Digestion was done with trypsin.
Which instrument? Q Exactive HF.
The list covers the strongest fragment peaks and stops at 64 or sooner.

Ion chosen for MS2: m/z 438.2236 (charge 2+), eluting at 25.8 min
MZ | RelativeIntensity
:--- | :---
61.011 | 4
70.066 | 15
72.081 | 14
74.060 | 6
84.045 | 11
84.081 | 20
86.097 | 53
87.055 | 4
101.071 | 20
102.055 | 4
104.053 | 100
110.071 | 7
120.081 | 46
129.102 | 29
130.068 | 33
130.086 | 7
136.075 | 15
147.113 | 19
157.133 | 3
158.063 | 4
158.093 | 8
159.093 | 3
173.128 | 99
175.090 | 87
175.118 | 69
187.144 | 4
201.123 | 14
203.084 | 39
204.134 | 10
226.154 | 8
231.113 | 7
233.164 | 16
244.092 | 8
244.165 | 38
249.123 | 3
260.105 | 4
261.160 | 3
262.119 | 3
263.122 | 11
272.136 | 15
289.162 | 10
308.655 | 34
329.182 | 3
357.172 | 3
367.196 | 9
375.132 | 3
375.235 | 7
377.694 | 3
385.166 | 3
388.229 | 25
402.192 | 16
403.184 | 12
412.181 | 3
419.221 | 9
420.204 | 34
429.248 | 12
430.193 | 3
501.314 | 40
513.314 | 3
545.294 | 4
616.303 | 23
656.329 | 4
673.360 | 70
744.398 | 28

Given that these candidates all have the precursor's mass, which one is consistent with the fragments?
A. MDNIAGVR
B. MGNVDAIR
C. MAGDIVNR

The peptide is MAGDIVNR (C). Ion matches (b and y): 2 for A, 2 for B and 9 for C.

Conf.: secure, 99%
Peaks accounted for: 72.081 [immonium V]; 86.097 [immonium L/I]; 87.055 [immonium N]; 104.053 [immonium M]; 158.093 [y1-NH3]; 175.090 [a2]; 175.118 [y1]; 203.084 [b2]; 244.092 [int. AGD]; 260.105 [b3]; 272.136 [y2-NH3]; 289.162 [y2]; 375.132 [b4]; 388.229 [y3]; 501.314 [y4]; 656.329 [y6-NH3]; 673.360 [y6]; 744.398 [y7]